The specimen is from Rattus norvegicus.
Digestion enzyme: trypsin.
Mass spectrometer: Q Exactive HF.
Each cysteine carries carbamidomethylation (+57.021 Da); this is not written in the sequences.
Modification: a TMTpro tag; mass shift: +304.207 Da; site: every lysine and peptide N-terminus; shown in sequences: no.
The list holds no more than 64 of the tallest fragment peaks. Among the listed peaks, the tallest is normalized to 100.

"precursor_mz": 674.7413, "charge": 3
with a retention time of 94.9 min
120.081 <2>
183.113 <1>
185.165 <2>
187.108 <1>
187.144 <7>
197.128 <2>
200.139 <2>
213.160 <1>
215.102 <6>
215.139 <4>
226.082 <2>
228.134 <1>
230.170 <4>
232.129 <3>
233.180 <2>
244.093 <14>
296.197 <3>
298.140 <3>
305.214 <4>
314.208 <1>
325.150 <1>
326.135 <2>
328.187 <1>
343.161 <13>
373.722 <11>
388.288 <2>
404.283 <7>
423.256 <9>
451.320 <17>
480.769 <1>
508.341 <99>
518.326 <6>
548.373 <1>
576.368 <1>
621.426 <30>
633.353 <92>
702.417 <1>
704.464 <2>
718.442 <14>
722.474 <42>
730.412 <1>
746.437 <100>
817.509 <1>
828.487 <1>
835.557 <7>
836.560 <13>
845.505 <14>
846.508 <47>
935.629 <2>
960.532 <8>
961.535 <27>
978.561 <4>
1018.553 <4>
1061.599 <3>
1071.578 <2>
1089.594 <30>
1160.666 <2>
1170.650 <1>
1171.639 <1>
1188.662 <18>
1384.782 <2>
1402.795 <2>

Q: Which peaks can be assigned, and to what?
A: 451.320: y1; 508.341: y2; 621.426: y3; 722.474: y4; 835.557: y5; 404.283: b1; 518.326: b2; 633.353: b3; 746.437: b4; 845.505: b5; 960.532: b6; 704.464: y4-H2O; 828.487: b5-NH3; 718.442: a4; 817.509: a5; 185.165: internal IV-CO; 187.108: internal VD-CO; 187.144: internal IT-CO; 197.128: internal IT-H2O; 200.139: internal QV-CO; 213.160: internal IV; 215.102: internal VD; 215.139: internal IT; 228.134: internal QV; 244.093: internal DQ; 296.197: internal VIT-H2O; 314.208: internal VIT; 328.187: internal DIV; 343.161: internal NDI; 305.214: cleaved tag

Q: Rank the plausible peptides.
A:
  VNDIVDQVITIGK [0.99]